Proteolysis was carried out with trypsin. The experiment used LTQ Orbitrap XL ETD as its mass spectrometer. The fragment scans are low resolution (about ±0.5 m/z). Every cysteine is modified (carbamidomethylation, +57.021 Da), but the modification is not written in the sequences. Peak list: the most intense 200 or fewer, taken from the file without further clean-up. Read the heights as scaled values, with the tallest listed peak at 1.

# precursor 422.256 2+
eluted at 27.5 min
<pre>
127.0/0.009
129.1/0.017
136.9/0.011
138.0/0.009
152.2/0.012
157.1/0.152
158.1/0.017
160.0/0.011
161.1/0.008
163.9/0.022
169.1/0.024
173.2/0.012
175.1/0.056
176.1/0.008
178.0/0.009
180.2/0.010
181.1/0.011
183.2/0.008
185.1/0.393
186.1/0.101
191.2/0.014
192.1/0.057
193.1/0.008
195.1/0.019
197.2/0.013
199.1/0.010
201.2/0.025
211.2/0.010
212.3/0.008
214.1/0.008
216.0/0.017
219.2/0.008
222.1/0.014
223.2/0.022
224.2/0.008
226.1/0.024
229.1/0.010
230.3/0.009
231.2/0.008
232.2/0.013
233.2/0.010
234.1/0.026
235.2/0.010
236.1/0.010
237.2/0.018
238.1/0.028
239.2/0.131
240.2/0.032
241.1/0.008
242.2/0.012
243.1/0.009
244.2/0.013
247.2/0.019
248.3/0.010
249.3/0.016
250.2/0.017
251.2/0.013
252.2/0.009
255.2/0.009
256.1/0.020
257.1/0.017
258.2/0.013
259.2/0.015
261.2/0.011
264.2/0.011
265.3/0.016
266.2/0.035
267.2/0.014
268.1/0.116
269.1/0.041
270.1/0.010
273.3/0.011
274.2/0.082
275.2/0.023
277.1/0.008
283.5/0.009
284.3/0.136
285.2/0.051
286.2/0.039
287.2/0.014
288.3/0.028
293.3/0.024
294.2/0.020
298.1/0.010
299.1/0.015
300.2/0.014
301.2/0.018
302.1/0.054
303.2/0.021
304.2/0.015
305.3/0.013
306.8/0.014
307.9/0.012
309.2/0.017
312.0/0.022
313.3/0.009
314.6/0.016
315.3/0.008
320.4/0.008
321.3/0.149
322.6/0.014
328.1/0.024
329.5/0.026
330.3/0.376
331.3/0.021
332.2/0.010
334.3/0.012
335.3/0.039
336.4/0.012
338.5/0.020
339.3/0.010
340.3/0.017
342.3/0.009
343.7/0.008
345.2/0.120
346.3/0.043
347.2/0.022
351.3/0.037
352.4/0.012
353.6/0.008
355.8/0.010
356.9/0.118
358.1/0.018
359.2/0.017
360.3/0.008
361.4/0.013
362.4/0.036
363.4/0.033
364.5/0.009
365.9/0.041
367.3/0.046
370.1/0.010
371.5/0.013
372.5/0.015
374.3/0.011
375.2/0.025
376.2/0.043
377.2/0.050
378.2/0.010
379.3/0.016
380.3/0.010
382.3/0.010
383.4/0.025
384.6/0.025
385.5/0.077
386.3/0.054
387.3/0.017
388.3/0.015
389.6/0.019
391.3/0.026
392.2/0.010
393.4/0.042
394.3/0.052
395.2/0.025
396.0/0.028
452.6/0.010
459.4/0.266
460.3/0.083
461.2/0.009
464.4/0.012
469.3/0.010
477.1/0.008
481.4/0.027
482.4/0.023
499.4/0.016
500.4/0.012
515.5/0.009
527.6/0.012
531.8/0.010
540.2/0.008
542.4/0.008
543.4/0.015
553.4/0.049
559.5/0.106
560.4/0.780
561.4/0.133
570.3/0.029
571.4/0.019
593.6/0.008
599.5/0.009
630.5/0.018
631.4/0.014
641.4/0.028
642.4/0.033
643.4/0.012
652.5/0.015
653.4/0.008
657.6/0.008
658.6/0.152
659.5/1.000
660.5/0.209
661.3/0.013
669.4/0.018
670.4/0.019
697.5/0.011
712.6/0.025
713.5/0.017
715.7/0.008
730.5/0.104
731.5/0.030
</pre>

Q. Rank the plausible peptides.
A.
1) LAVTNAVR | 99%

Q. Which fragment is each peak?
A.
ion	m/z
a2+ or y1-H2O+	157.1
y1+	175.1
b2+	185.1
b3-H2O+	266.2
y2+	274.2
b3+	284.3
y6-H2O++	321.3
y6++	330.3
y3+	345.2
y7-H2O++	356.9
b4-H2O+	367.3
b4+	385.5
y4+	459.4
y4+ isotope	460.3
b5-H2O+	481.4
b6-NH3+	553.4
y5+	560.4
y5+ isotope	561.4
b6+	570.3
y6-NH3+	642.4
y6-NH3+ isotope	643.4
y6+	659.5
y6+ isotope	660.5
y7-H2O+	712.6
y7+	730.5
y7+ isotope	731.5